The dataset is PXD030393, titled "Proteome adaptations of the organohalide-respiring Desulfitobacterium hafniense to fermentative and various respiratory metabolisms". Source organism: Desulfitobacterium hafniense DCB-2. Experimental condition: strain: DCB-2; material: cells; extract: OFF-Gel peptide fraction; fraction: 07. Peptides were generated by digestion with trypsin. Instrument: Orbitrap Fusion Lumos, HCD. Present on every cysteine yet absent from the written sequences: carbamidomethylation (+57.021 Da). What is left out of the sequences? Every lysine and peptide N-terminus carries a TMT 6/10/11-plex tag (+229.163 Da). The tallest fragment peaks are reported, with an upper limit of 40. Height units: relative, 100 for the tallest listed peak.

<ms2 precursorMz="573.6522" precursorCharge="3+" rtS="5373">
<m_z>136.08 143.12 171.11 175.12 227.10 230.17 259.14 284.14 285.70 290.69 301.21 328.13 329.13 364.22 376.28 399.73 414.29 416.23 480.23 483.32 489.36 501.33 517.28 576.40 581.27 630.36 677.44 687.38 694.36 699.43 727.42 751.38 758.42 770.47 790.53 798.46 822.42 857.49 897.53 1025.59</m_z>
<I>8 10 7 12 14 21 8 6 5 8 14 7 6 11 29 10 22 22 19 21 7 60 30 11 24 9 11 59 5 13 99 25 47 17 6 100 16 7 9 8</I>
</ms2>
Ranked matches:
#1 AISPEAVAGLTGM[Oxidation]TR (high, 99%)
Modified residues: oxidation on M13; Chemical formula: C70[13C]4H128N19[15N]O24S; Calculated monoisotopic mass: 1717.9236 Da; Share of listed intensity explained: 85%; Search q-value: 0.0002; Residues the ladder does not order: P4-E5, G12-T14
Explained peaks: 798.46 [b6]; 727.42 [b5]; 501.33 [b3]; 687.38 [y7-CH4SO]; 758.42 [y8-CH4SO]; 517.28 [y5-CH4SO]; 751.38 [y7]; 581.27 [y5]; 414.29 [b2]; 416.23 [y4-CH4SO]; 483.32 [b3-H2O]; 230.17 [intact tag]; 480.23 [y4]; 770.47 [a6]; 822.42 [y8]; 301.21 [b1]; 227.10 [internal PE]; 699.43 [a5]; 175.12 [y1]; 143.12 [internal AV-CO]; 630.36 [y6-CH4SO]; 897.53 [b7]; 1025.59 [b9]; 259.14 [y2-NH3]; 171.11 [internal AV]; 857.49 [y9-CH4SO]; 694.36 [y6]